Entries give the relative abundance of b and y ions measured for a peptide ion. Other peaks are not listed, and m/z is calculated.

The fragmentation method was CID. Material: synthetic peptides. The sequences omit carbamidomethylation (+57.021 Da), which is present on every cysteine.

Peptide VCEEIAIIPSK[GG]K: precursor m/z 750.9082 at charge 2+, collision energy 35
260.106, 2 <b2>
389.251, 4 <y2>
476.283, 2 <y3>
518.192, 4 <b4>
573.336, 100 <y4>
621.359, 1 <y10++>
631.276, 8 <b5>
686.420, 48 <y5>
701.374, 2 <y11++>
702.313, 16 <b6>
799.504, 18 <y6>
815.397, 35 <b7>
870.541, 24 <y7>
928.481, 36 <b8>
983.625, 5 <y8>
1112.667, 3 <y9>
1241.710, 4 <y10>
1354.703, 2 <b11>

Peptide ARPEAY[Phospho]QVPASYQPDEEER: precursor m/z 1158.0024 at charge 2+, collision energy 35
433.204, 4 <y3>
454.241, 7 <b4>
525.278, 2 <b5>
562.247, 27 <y4>
660.789, 1 <y11++>
677.274, 2 <y5>
768.308, 4 <b6>
774.326, 45 <y6>
896.366, 12 <b7>
902.385, 10 <y7>
995.435, 77 <b8>
1065.448, 10 <y8>
1092.487, 6 <b9>
1122.484, 2 <y18++>
1152.480, 1 <y9>
1163.525, 3 <b10>
1223.517, 4 <y10>
1250.557, 2 <b11>
1320.570, 100 <y11>
1413.620, 6 <b12>
1419.639, 9 <y12>
1541.678, 43 <b13>
1547.697, 2 <y13>
1638.731, 1 <b14>
1753.758, 24 <b15>
1790.727, 2 <y14>
1861.764, 6 <y15>
1882.801, 4 <b16>
1990.807, 3 <y16>

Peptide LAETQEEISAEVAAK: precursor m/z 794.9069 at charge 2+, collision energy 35
289.187, 11 <y3>
314.171, 6 <b3>
388.255, 13 <y4>
415.219, 7 <b4>
517.298, 15 <y5>
543.277, 14 <b5>
588.335, 37 <y6>
638.325, 7 <y12++>
672.320, 16 <b6>
675.367, 100 <y7>
702.846, 18 <y13++>
738.365, 6 <y14++>
788.451, 31 <y8>
801.362, 5 <b7>
914.447, 30 <b8>
917.494, 57 <y9>
1001.479, 9 <b9>
1046.536, 82 <y10>
1072.516, 6 <b10>
1174.595, 30 <y11>
1201.558, 12 <b11>
1275.643, 33 <y12>
1300.627, 15 <b12>
1371.664, 9 <b13>
1404.685, 8 <y13>
1442.701, 6 <b14>

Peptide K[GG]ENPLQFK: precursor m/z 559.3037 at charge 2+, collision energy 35
294.181, 55 <y2>
372.188, 33 <b2>
412.717, 1 <b6++>
422.240, 25 <y3>
486.231, 49 <b3>
535.324, 5 <y4>
583.283, 2 <b4>
632.377, 79 <y5>
696.367, 25 <b5>
746.420, 100 <y6>
824.426, 59 <b6>
875.462, 12 <y7>
971.495, 21 <b7>